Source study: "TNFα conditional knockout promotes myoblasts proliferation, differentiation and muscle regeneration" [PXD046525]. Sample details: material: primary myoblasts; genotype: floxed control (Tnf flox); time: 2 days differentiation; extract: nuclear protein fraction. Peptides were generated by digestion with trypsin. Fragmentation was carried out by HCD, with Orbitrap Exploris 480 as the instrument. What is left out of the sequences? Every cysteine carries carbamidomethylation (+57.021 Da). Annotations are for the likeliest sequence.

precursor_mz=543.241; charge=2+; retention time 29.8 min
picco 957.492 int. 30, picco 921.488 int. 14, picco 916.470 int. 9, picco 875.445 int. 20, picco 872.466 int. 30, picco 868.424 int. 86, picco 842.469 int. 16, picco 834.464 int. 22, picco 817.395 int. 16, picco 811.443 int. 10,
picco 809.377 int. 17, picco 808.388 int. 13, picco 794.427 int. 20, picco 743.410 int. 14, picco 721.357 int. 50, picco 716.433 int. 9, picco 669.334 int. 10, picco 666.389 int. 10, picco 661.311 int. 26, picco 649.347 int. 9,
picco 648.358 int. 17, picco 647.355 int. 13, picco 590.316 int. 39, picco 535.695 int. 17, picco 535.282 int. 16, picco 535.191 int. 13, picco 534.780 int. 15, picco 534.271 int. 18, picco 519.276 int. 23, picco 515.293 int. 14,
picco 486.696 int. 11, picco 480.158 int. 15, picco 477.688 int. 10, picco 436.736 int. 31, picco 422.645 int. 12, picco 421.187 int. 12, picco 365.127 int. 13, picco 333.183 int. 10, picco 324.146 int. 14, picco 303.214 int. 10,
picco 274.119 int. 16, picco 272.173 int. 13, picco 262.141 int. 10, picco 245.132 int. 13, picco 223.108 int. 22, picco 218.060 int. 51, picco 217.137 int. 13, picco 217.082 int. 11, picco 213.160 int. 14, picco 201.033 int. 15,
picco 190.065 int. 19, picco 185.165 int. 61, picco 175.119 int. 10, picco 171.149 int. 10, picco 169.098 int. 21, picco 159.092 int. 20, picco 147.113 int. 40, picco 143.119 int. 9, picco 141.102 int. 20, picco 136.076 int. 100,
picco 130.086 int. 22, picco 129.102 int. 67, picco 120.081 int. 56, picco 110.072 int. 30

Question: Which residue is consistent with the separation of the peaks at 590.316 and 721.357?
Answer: The peaks are 131.041 apart, matching methionine (M) with residue mass 131.040.

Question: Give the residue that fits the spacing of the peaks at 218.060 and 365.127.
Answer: The interval measures 147.067 and matches phenylalanine (F), residue mass 147.068.

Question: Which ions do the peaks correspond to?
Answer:
120.08	immonium F
129.10	y1-H2O
130.09	y1-NH3
147.11	y1
190.07	a2
218.06	b2
262.14	y2
365.13	b3
519.28	y5
590.32	y6
721.36	y7
868.42	y8

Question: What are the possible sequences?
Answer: GCFMASVADK
ID confidence: 99%
Lower-ranked matches: nothing close

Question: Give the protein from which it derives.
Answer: D-glucuronyl C5-epimerase (Glce, Q9EPS3), residues 256 to 265.

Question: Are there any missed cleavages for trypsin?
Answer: No missed sites.

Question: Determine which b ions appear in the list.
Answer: b2 and b3.